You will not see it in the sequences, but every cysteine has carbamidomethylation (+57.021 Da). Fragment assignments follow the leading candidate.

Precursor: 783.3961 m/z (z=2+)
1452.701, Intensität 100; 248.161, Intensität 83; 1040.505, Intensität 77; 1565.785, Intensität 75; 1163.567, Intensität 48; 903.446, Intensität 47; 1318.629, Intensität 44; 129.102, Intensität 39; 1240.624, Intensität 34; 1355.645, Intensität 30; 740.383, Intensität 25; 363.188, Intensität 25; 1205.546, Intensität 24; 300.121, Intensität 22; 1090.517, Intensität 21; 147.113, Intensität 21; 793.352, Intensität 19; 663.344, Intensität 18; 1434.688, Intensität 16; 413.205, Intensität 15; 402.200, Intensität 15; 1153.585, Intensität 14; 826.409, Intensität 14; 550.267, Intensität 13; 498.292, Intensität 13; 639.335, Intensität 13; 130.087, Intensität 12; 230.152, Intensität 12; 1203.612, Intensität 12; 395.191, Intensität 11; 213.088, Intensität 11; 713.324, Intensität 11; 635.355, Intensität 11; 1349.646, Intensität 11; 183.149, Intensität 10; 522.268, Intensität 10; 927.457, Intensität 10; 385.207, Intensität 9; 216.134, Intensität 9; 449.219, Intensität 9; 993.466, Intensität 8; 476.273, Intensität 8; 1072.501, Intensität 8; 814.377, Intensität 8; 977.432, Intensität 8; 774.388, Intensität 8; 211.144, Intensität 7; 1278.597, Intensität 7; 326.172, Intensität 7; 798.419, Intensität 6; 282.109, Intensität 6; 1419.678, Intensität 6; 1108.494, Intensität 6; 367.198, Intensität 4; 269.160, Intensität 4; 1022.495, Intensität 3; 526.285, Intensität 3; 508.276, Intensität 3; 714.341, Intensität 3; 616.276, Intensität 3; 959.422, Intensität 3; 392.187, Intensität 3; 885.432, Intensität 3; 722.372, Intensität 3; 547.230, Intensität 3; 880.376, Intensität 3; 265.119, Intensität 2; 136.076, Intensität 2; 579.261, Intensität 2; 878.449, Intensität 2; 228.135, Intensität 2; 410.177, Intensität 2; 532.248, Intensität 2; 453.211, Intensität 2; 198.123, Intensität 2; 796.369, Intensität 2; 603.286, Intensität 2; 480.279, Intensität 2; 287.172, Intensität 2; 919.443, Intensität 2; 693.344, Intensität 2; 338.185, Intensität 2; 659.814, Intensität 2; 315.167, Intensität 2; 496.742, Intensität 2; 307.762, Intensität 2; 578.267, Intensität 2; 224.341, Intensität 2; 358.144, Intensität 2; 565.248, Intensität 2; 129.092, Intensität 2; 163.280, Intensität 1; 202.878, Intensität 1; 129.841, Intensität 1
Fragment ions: 147.113 [y1 +K], 248.161 [y2 +T], 363.188 [y3 +D], 476.273 [y4 +L], 639.335 [y5 +Y], 740.383 [y6 +T], 903.446 [y7 +Y], 1040.505 [y8 +H], 1153.585 [y9 +L], 1240.624 [y10 +S], 1355.645 [y11 +D], 1452.701 [y12 +P], 211.144 [b2 +LP], 326.172 [b3 +D], 413.205 [b4 +S], 526.285 [b5 +L], 663.344 [b6 +H], 826.409 [b7 +Y], 927.457 [b8 +T], 1090.517 [b9 +Y], 1203.612 [b10 +L], 1318.629 [b11 +D], 659.814 [b11++], 1419.678 [b12 +T], 129.102 [y1-H2O], 130.087 [y1-NH3], 230.152 [y2-H2O], 722.372 [y6-H2O], 885.432 [y7-H2O], 1022.495 [y8-H2O], 1434.688 [y12-H2O], 395.191 [b4-H2O], 508.276 [b5-H2O], 1072.501 [b9-H2O], 183.149 [a2], 385.207 [a4], 498.292 [a5], 635.355 [a6], 798.419 [a7], 774.388 [prec-H2O++], 1565.785 [prec], 213.088 [int. PD], 265.119 [int. YT], 282.109 [int. PDS-H2O], 300.121 [int. PDS], 338.185 [int. SLH], 453.211 [int. DSLH], 713.324 [int. PDSLHY], 136.076 [imm(Y)]
Peptide matches:
* LPDSLHYTYLDTK [confident, 99%]
Molecular formula: C72H108N16O23; Calculated mass: 1564.7773 Da; Intensity explained: 78%; Bond coverage: 12 of 12; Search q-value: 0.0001; Precursor neutral mass: 1564.778 Da

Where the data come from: The study covers Spodoptera frugiperda and Trichoplusia ni. Sample conditions: strain: High Five; material: cells; extract: tryptic peptides, high pH reversed-phase prefractionated; method: MaxQuant Andromeda peak list, HCD FTMS. Enzyme: trypsin. Note that fragments of known charge are reported as if singly charged.